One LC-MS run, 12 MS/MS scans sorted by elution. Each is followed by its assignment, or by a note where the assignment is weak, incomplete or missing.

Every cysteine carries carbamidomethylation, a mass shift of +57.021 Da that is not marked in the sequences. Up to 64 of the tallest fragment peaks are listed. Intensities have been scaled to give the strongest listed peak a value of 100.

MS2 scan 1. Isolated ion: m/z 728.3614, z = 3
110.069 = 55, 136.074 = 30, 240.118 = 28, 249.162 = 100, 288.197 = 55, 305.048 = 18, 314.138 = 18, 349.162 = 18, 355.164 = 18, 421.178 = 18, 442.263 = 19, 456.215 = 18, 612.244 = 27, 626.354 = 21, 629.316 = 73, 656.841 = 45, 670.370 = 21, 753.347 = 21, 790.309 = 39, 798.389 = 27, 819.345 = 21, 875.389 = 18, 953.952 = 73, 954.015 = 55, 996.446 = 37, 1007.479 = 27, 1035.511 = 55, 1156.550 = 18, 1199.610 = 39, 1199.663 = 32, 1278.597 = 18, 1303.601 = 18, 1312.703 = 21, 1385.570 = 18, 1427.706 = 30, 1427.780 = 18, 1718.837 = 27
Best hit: IYSTQYDINAQKEPEDLR, 90%
What each peak is:
110.069 = 55 (none), 136.074 = 30 (Y immonium), 240.118 = 28 (none), 249.162 = 100 (a2), 288.197 = 55 (y2), 305.048 = 18 (none), 314.138 = 18 (none), 349.162 = 18 (none), 355.164 = 18 (none), 421.178 = 18 (none), 442.263 = 19 (none), 456.215 = 18 (none), 612.244 = 27 (none), 626.354 = 21 (none), 629.316 = 73 (y5), 656.841 = 45 (y11^2), 670.370 = 21 (none), 753.347 = 21 (none), 790.309 = 39 (none), 798.389 = 27 (none), 819.345 = 21 (none), 875.389 = 18 (none), 953.952 = 73 (y16^2), 954.015 = 55 (none), 996.446 = 37 (b17-NH3^2), 1007.479 = 27 (none), 1035.511 = 55 (y17^2), 1156.550 = 18 (none), 1199.610 = 39 (y10), 1199.663 = 32 (none), 1278.597 = 18 (none), 1303.601 = 18 (none), 1312.703 = 21 (y11), 1385.570 = 18 (none), 1427.706 = 30 (y12), 1427.780 = 18 (none), 1718.837 = 27 (y14)

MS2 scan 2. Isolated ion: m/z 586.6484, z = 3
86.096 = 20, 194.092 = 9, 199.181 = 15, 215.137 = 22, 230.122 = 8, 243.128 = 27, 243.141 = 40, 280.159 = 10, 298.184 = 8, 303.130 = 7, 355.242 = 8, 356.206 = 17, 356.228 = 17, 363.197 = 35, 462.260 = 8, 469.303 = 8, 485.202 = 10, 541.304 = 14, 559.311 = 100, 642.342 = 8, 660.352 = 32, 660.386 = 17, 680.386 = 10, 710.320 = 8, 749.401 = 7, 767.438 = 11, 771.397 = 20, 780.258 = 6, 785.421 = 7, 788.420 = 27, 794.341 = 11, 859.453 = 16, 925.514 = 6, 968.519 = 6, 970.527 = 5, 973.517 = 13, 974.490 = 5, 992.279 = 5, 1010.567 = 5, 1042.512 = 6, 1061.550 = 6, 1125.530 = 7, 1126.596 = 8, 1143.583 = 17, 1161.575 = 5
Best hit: IEIIQTSNAQTPVTDK, 60%; alternatively IEILQTSNAQTPVTDK, 35%
What each peak is, taking the likeliest candidate:
86.096 = 20 (L/I immonium), 194.092 = 9 (none), 199.181 = 15 (none), 215.137 = 22 (a2), 230.122 = 8 (none), 243.128 = 27 (b2), 243.141 = 40 (none), 280.159 = 10 (y5^2), 298.184 = 8 (none), 303.130 = 7 (TSN internal), 355.242 = 8 (none), 356.206 = 17 (none), 356.228 = 17 (b3), 363.197 = 35 (y3), 462.260 = 8 (y4), 469.303 = 8 (b4), 485.202 = 10 (none), 541.304 = 14 (y5-H2O), 559.311 = 100 (y5), 642.342 = 8 (y6-H2O), 660.352 = 32 (y6), 660.386 = 17 (none), 680.386 = 10 (b6-H2O), 710.320 = 8 (none), 749.401 = 7 (y14-H2O^2), 767.438 = 11 (b7-H2O), 771.397 = 20 (y7-NH3), 780.258 = 6 (none), 785.421 = 7 (b7), 788.420 = 27 (y7), 794.341 = 11 (none), 859.453 = 16 (y8), 925.514 = 6 (none), 968.519 = 6 (none), 970.527 = 5 (b9), 973.517 = 13 (y9), 974.490 = 5 (none), 992.279 = 5 (none), 1010.567 = 5 (none), 1042.512 = 6 (y10-H2O), 1061.550 = 6 (none), 1125.530 = 7 (none), 1126.596 = 8 (none), 1143.583 = 17 (y11-H2O), 1161.575 = 5 (y11)

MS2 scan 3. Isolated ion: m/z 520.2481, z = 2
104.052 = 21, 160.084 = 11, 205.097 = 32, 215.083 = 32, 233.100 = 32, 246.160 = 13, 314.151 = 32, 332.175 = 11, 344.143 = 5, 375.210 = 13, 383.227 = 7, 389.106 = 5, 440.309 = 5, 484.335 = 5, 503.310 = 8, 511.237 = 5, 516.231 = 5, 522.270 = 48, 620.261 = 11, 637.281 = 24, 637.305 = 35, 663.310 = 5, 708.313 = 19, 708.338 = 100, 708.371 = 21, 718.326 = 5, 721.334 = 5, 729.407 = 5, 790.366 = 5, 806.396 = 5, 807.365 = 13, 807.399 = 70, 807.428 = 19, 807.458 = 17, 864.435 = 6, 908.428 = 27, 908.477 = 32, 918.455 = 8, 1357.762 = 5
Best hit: MTVADFEAR, 99%
What each peak is:
104.052 = 21 (M immonium), 160.084 = 11 (none), 205.097 = 32 (a2), 215.083 = 32 (b2-H2O), 233.100 = 32 (b2), 246.160 = 13 (y2), 314.151 = 32 (b3-H2O), 332.175 = 11 (b3), 344.143 = 5 (none), 375.210 = 13 (y3), 383.227 = 7 (none), 389.106 = 5 (none), 440.309 = 5 (none), 484.335 = 5 (none), 503.310 = 8 (none), 511.237 = 5 (p-H2O^2), 516.231 = 5 (none), 522.270 = 48 (y4), 620.261 = 11 (y5-NH3), 637.281 = 24 (none), 637.305 = 35 (y5), 663.310 = 5 (none), 708.313 = 19 (none), 708.338 = 100 (y6), 708.371 = 21 (none), 718.326 = 5 (none), 721.334 = 5 (none), 729.407 = 5 (none), 790.366 = 5 (y7-NH3), 806.396 = 5 (none), 807.365 = 13 (none), 807.399 = 70 (y7), 807.428 = 19 (none), 807.458 = 17 (none), 864.435 = 6 (none), 908.428 = 27 (y8), 908.477 = 32 (none), 918.455 = 8 (none), 1357.762 = 5 (none)

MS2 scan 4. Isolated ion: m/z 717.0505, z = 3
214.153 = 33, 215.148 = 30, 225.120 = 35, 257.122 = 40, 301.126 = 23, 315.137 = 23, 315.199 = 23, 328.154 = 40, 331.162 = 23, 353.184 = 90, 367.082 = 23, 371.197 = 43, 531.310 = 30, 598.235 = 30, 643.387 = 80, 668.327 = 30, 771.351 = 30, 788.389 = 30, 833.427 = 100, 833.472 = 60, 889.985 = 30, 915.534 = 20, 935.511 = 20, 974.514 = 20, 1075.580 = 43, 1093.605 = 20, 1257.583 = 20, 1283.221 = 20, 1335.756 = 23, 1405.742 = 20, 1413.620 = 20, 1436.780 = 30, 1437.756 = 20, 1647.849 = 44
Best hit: ELQITQTELQNAHPTLANK, 90%
What each peak is:
214.153 = 33 (none), 215.148 = 30 (a2), 225.120 = 35 (b2-H2O), 257.122 = 40 (none), 301.126 = 23 (none), 315.137 = 23 (none), 315.199 = 23 (none), 328.154 = 40 (none), 331.162 = 23 (TQT internal), 353.184 = 90 (b3-H2O), 367.082 = 23 (none), 371.197 = 43 (b3), 531.310 = 30 (none), 598.235 = 30 (none), 643.387 = 80 (y6), 668.327 = 30 (none), 771.351 = 30 (none), 788.389 = 30 (none), 833.427 = 100 (y15^2), 833.472 = 60 (y8-H2O), 889.985 = 30 (y16^2), 915.534 = 20 (none), 935.511 = 20 (none), 974.514 = 20 (none), 1075.580 = 43 (y10-H2O), 1093.605 = 20 (y10), 1257.583 = 20 (none), 1283.221 = 20 (none), 1335.756 = 23 (y12), 1405.742 = 20 (none), 1413.620 = 20 (none), 1436.780 = 30 (y13), 1437.756 = 20 (none), 1647.849 = 44 (y15-H2O)

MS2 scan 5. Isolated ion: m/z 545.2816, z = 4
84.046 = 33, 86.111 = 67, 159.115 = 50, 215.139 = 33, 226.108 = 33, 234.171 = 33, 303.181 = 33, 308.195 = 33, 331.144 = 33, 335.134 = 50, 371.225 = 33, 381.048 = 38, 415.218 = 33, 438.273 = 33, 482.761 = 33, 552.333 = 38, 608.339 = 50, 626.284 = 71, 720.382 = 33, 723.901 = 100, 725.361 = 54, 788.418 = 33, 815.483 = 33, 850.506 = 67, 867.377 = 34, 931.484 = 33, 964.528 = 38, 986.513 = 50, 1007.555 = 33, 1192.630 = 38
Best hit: NLRPAIGQNVEFNVDYNSK, 90%
What each peak is:
84.046 = 33 (E-H2O immonium), 86.111 = 67 (none), 159.115 = 50 (none), 215.139 = 33 (none), 226.108 = 33 (none), 234.171 = 33 (none), 303.181 = 33 (none), 308.195 = 33 (none), 331.144 = 33 (none), 335.134 = 50 (none), 371.225 = 33 (none), 381.048 = 38 (none), 415.218 = 33 (none), 438.273 = 33 (none), 482.761 = 33 (b9^2), 552.333 = 38 (b5), 608.339 = 50 (none), 626.284 = 71 (y5), 720.382 = 33 (none), 723.901 = 100 (none), 725.361 = 54 (y6), 788.418 = 33 (none), 815.483 = 33 (none), 850.506 = 67 (b8), 867.377 = 34 (none), 931.484 = 33 (none), 964.528 = 38 (b9), 986.513 = 50 (none), 1007.555 = 33 (none), 1192.630 = 38 (b11)

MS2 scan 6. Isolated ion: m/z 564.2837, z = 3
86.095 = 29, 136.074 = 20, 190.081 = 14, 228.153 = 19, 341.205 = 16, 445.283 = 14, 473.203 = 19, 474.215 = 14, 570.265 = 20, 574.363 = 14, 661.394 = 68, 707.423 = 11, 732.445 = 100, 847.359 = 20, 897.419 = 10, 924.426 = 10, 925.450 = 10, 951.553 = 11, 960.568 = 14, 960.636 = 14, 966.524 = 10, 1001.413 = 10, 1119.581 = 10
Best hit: DGQTAVCNLASINLSK, 90%
What each peak is:
86.095 = 29 (L/I immonium), 136.074 = 20 (none), 190.081 = 14 (none), 228.153 = 19 (none), 341.205 = 16 (none), 445.283 = 14 (none), 473.203 = 19 (b5), 474.215 = 14 (none), 570.265 = 20 (none), 574.363 = 14 (y5), 661.394 = 68 (y6), 707.423 = 11 (none), 732.445 = 100 (none), 847.359 = 20 (none), 897.419 = 10 (none), 924.426 = 10 (none), 925.450 = 10 (none), 951.553 = 11 (none), 960.568 = 14 (none), 960.636 = 14 (none), 966.524 = 10 (none), 1001.413 = 10 (none), 1119.581 = 10 (y10)

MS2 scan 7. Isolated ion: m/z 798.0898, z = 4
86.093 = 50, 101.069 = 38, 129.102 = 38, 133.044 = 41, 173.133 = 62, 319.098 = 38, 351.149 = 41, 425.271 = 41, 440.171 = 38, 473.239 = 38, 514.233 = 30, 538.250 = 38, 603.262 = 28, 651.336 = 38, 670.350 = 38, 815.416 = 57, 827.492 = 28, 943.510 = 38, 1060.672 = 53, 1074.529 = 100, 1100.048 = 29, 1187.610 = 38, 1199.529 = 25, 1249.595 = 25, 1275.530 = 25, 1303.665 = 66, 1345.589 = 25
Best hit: SIEEEATNCSDSSM[Oxidation]QAMDIMQFQDIHR, 35%; alternatively SIEEEATNCSDSSMQAM[Oxidation]DIMQFQDIHR, 25%; alternatively none of these, 40%
What each peak is, taking the likeliest candidate:
86.093 = 50 (L/I immonium), 101.069 = 38 (none), 129.102 = 38 (none), 133.044 = 41 (C(cam) immonium), 173.133 = 62 (a2), 319.098 = 38 (none), 351.149 = 41 (none), 425.271 = 41 (y3), 440.171 = 38 (none), 473.239 = 38 (none), 514.233 = 30 (none), 538.250 = 38 (none), 603.262 = 28 (none), 651.336 = 38 (y5-NH3), 670.350 = 38 (none), 815.416 = 57 (y6), 827.492 = 28 (none), 943.510 = 38 (y7), 1060.672 = 53 (none), 1074.529 = 100 (y8), 1100.048 = 29 (none), 1187.610 = 38 (y9), 1199.529 = 25 (none), 1249.595 = 25 (none), 1275.530 = 25 (none), 1303.665 = 66 (none), 1345.589 = 25 (none)

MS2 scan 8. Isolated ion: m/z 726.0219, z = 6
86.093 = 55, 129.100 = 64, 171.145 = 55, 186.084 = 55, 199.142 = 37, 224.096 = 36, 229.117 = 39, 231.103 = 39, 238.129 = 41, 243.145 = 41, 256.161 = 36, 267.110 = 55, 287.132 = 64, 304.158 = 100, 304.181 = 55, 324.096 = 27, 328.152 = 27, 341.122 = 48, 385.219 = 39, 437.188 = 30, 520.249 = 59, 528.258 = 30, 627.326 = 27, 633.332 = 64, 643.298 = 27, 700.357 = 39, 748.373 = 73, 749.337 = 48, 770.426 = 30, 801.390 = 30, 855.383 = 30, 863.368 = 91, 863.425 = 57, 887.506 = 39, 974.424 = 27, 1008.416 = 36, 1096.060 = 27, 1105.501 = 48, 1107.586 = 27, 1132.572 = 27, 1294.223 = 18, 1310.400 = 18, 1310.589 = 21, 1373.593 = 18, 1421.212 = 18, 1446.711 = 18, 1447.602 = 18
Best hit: VVGQTPTDGYHFEASKAVEGGKFVGLVIDEDNQDDLTDER, 60%; alternatively none of these, 40%
What each peak is:
86.093 = 55 (none), 129.100 = 64 (none), 171.145 = 55 (a2), 186.084 = 55 (none), 199.142 = 37 (b2), 224.096 = 36 (none), 229.117 = 39 (none), 231.103 = 39 (none), 238.129 = 41 (none), 243.145 = 41 (GGK internal), 256.161 = 36 (b3), 267.110 = 55 (none), 287.132 = 64 (y2-NH3), 304.158 = 100 (y2), 304.181 = 55 (none), 324.096 = 27 (none), 328.152 = 27 (none), 341.122 = 48 (none), 385.219 = 39 (none), 437.188 = 30 (none), 520.249 = 59 (y4), 528.258 = 30 (none), 627.326 = 27 (none), 633.332 = 64 (y5), 643.298 = 27 (b12-NH3^2), 700.357 = 39 (none), 748.373 = 73 (y6), 749.337 = 48 (none), 770.426 = 30 (none), 801.390 = 30 (none), 855.383 = 30 (none), 863.368 = 91 (y7), 863.425 = 57 (none), 887.506 = 39 (none), 974.424 = 27 (y8-NH3), 1008.416 = 36 (none), 1096.060 = 27 (none), 1105.501 = 48 (y9), 1107.586 = 27 (none), 1132.572 = 27 (none), 1294.223 = 18 (none), 1310.400 = 18 (none), 1310.589 = 21 (none), 1373.593 = 18 (none), 1421.212 = 18 (none), 1446.711 = 18 (none), 1447.602 = 18 (y12-NH3)

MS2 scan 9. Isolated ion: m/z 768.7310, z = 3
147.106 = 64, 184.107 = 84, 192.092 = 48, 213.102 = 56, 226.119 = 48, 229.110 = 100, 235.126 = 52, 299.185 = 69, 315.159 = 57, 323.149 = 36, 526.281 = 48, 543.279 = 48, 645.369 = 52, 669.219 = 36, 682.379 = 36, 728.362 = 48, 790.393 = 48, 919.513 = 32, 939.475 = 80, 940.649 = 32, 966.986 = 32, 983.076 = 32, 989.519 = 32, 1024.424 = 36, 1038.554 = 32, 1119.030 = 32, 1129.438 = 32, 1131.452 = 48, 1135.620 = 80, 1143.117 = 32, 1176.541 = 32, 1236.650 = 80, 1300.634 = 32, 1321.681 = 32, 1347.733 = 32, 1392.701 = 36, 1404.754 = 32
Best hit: DLVNTPPM[Oxidation]IATPVYMAEVAQK, 90%
What each peak is:
147.106 = 64 (none), 184.107 = 84 (none), 192.092 = 48 (none), 213.102 = 56 (none), 226.119 = 48 (none), 229.110 = 100 (none), 235.126 = 52 (none), 299.185 = 69 (none), 315.159 = 57 (none), 323.149 = 36 (none), 526.281 = 48 (b5-NH3), 543.279 = 48 (b5), 645.369 = 52 (y6), 669.219 = 36 (none), 682.379 = 36 (none), 728.362 = 48 (none), 790.393 = 48 (none), 919.513 = 32 (none), 939.475 = 80 (y8), 940.649 = 32 (none), 966.986 = 32 (none), 983.076 = 32 (none), 989.519 = 32 (none), 1024.424 = 36 (none), 1038.554 = 32 (y9), 1119.030 = 32 (none), 1129.438 = 32 (none), 1131.452 = 48 (none), 1135.620 = 80 (y10), 1143.117 = 32 (none), 1176.541 = 32 (none), 1236.650 = 80 (y11), 1300.634 = 32 (none), 1321.681 = 32 (none), 1347.733 = 32 (b13-H2O), 1392.701 = 36 (none), 1404.754 = 32 (none)

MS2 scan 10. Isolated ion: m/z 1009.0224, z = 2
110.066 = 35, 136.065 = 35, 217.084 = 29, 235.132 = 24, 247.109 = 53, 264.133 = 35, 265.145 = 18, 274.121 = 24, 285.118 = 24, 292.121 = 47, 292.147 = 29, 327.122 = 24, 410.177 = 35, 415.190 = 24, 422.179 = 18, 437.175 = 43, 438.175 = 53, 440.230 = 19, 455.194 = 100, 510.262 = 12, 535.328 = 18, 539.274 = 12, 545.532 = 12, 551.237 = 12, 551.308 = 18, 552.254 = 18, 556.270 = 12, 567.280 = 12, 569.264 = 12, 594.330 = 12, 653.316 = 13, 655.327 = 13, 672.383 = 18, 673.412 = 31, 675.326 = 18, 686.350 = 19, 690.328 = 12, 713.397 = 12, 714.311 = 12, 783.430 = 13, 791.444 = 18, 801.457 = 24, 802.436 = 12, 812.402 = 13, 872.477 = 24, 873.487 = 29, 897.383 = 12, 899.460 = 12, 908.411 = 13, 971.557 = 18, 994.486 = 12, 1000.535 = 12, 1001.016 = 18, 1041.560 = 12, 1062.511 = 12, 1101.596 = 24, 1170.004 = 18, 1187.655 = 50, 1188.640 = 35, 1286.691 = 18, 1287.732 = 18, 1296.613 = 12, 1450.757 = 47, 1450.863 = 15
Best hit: QYYIYVSEVAEHFAGLK, 99%
What each peak is:
110.066 = 35 (none), 136.065 = 35 (none), 217.084 = 29 (none), 235.132 = 24 (none), 247.109 = 53 (none), 264.133 = 35 (a2), 265.145 = 18 (none), 274.121 = 24 (b2-H2O), 285.118 = 24 (none), 292.121 = 47 (b2), 292.147 = 29 (none), 327.122 = 24 (none), 410.177 = 35 (none), 415.190 = 24 (none), 422.179 = 18 (none), 437.175 = 43 (b3-H2O), 438.175 = 53 (b3-NH3), 440.230 = 19 (none), 455.194 = 100 (b3), 510.262 = 12 (none), 535.328 = 18 (y5), 539.274 = 12 (none), 545.532 = 12 (none), 551.237 = 12 (b4-NH3), 551.308 = 18 (none), 552.254 = 18 (none), 556.270 = 12 (none), 567.280 = 12 (none), 569.264 = 12 (none), 594.330 = 12 (y11^2), 653.316 = 13 (none), 655.327 = 13 (none), 672.383 = 18 (y6), 673.412 = 31 (none), 675.326 = 18 (none), 686.350 = 19 (none), 690.328 = 12 (none), 713.397 = 12 (none), 714.311 = 12 (b5-NH3), 783.430 = 13 (y7-H2O), 791.444 = 18 (none), 801.457 = 24 (y7), 802.436 = 12 (none), 812.402 = 13 (b6-H2O), 872.477 = 24 (y8), 873.487 = 29 (none), 897.383 = 12 (none), 899.460 = 12 (b7-H2O), 908.411 = 13 (none), 971.557 = 18 (y9), 994.486 = 12 (none), 1000.535 = 12 (p-NH3^2), 1001.016 = 18 (none), 1041.560 = 12 (none), 1062.511 = 12 (none), 1101.596 = 24 (none), 1170.004 = 18 (none), 1187.655 = 50 (y11), 1188.640 = 35 (y11 iso1), 1286.691 = 18 (y12), 1287.732 = 18 (none), 1296.613 = 12 (none), 1450.757 = 47 (none), 1450.863 = 15 (none)

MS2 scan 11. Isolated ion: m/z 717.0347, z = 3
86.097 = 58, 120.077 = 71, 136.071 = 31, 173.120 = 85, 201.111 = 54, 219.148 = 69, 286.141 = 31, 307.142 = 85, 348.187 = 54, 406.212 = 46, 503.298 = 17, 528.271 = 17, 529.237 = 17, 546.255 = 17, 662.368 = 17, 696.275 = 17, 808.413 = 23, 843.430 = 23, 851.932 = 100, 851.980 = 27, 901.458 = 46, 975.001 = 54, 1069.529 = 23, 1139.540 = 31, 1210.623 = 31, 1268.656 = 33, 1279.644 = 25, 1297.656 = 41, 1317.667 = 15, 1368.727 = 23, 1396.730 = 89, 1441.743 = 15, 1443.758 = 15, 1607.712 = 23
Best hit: SLFVSAFETFREESLVCK, 90%
What each peak is:
86.097 = 58 (L/I immonium), 120.077 = 71 (none), 136.071 = 31 (none), 173.120 = 85 (none), 201.111 = 54 (none), 219.148 = 69 (none), 286.141 = 31 (none), 307.142 = 85 (y2), 348.187 = 54 (b3), 406.212 = 46 (y3), 503.298 = 17 (none), 528.271 = 17 (none), 529.237 = 17 (none), 546.255 = 17 (none), 662.368 = 17 (none), 696.275 = 17 (none), 808.413 = 23 (y13^2), 843.430 = 23 (y14-NH3^2), 851.932 = 100 (y14^2), 851.980 = 27 (none), 901.458 = 46 (y15^2), 975.001 = 54 (y16^2), 1069.529 = 23 (none), 1139.540 = 31 (none), 1210.623 = 31 (none), 1268.656 = 33 (y10), 1279.644 = 25 (none), 1297.656 = 41 (none), 1317.667 = 15 (none), 1368.727 = 23 (none), 1396.730 = 89 (b12-H2O), 1441.743 = 15 (none), 1443.758 = 15 (none), 1607.712 = 23 (none)

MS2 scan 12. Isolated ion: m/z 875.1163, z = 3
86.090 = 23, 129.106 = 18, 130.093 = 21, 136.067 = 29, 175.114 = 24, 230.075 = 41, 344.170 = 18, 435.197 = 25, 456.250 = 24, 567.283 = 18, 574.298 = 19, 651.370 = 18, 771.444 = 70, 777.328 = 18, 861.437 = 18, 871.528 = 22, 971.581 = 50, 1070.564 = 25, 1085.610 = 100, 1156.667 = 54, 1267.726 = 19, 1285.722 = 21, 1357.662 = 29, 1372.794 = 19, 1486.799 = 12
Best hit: NNILGQSGSYAM[Oxidation]SQANTVQQNILR, 60%; alternatively none of these, 40%
What each peak is:
86.090 = 23 (none), 129.106 = 18 (none), 130.093 = 21 (none), 136.067 = 29 (none), 175.114 = 24 (y1), 230.075 = 41 (none), 344.170 = 18 (none), 435.197 = 25 (none), 456.250 = 24 (none), 567.283 = 18 (none), 574.298 = 19 (none), 651.370 = 18 (none), 771.444 = 70 (y6), 777.328 = 18 (none), 861.437 = 18 (none), 871.528 = 22 (none), 971.581 = 50 (y8), 1070.564 = 25 (none), 1085.610 = 100 (y9), 1156.667 = 54 (y10), 1267.726 = 19 (none), 1285.722 = 21 (none), 1357.662 = 29 (none), 1372.794 = 19 (none), 1486.799 = 12 (none)

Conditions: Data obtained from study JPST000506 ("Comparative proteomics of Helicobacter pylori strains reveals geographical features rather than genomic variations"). Digestion was done with trypsin.